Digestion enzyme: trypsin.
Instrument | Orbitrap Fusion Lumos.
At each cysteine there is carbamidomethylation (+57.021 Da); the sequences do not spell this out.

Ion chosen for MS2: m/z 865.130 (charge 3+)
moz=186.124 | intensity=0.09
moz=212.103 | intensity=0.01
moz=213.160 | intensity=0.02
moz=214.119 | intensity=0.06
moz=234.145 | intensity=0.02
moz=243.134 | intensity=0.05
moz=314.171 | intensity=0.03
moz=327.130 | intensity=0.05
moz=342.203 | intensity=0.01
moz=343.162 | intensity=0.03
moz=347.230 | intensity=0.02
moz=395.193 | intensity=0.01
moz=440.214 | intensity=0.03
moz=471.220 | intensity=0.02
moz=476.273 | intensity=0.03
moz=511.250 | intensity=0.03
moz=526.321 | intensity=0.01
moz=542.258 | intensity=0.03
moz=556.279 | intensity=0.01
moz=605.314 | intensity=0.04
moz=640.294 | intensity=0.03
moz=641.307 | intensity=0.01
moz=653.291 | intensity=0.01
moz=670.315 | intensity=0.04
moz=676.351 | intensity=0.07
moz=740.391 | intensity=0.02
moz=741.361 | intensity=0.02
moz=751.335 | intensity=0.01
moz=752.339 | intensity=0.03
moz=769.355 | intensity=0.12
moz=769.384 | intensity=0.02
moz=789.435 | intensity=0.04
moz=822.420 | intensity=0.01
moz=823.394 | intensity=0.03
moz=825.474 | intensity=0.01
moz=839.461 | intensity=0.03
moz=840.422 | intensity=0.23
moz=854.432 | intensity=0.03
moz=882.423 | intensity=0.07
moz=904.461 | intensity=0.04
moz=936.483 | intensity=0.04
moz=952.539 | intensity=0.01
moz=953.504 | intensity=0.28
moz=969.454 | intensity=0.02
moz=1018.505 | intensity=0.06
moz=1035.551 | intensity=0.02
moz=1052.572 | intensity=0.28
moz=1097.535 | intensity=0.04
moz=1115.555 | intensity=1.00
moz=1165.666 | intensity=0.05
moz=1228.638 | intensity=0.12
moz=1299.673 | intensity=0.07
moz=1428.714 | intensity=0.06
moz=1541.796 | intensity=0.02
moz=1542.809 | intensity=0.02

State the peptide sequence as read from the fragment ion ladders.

The precursor has m/z 865.130 and charge 3+, which gives a neutral mass of 2592.368 Da.

y-ion series, C-terminus onward, starting at 19.018 (water plus a proton):
y2 234.145: +215.127 = possibly K + S
y3 347.230: +113.085 = L/I
y4 476.273: +129.043 = E
y5 605.314: +129.041 = E
y6 676.351: +71.037 = A
y7 789.435: +113.084 = L/I
y8 904.461: +115.026 = D
y9 1018.505: +114.044 = N
y10 1115.555: +97.050 = P
y11 1228.638: +113.083 = L/I
y12 1299.673: +71.035 = A
y13 1428.714: +129.041 = E
y14 1541.796: +113.082 = L/I
Between the last y ion and the whole peptide (MH+): 1051.58 = an unassigned stretch

b ladder, starting at 1.007 for a proton, read from the N-terminus:
b2 214.119: +213.112 = possibly G + R, or N + V
b3 343.162: +129.043 = E
b4 471.220: +128.058 = Q
b5 542.258: +71.038 = A
b? 670.315: +128.057 = possibly Q, or A + G
b? 769.384: +99.069 = V
b? 840.422: +71.038 = A
b? 953.504: +113.082 = L/I
b? 1052.572: +99.068 = V
b? 1165.666: +113.094 = L/I

Reading, N- to C-terminus: [213.112]EQA[128.057]VALVLEALPNDLAEEL[215.127] (unresolved stretches are given as masses). Mass does not tell L from I, so L stands for either.

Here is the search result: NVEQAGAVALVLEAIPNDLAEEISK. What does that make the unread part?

The gap of 213.112 is NV, calculated 213.111.
The gap of 128.057 is GA, calculated 128.059.
The gap of 215.127 is SK, calculated 215.127.
The whole peptide comes to 2592.365 Da, against 2592.368 measured.

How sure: very high
Fragment assignments: 234.145 y2 | 347.230 y3 | 476.273 y4 | 605.314 y5 | 676.351 y6 | 789.435 y7 | 904.461 y8 | 1018.505 y9 | 1115.555 y10 | 1228.638 y11 | 1299.673 y12 | 1428.714 y13 | 1541.796 y14 | 214.119 b2 | 343.162 b3 | 471.220 b4 | 542.258 b5 | 670.315 b7 | 769.384 b8 | 840.422 b9 | 953.504 b10 | 1052.572 b11 | 1165.666 b12 | 653.291 b7-NH3 | 823.394 b9-NH3 | 936.483 b10-NH3 | 1035.551 b11-NH3 | 186.124 a2 | 212.103 int. PN | 213.160 int. LV | 243.134 int. LE | 314.171 int. LEA | 327.130 int. PND | 342.203 int. VLE | 440.214 int. IPND | 511.250 int. PNDLA | 640.294 int. PNDLAE | 1542.809 y14 isotope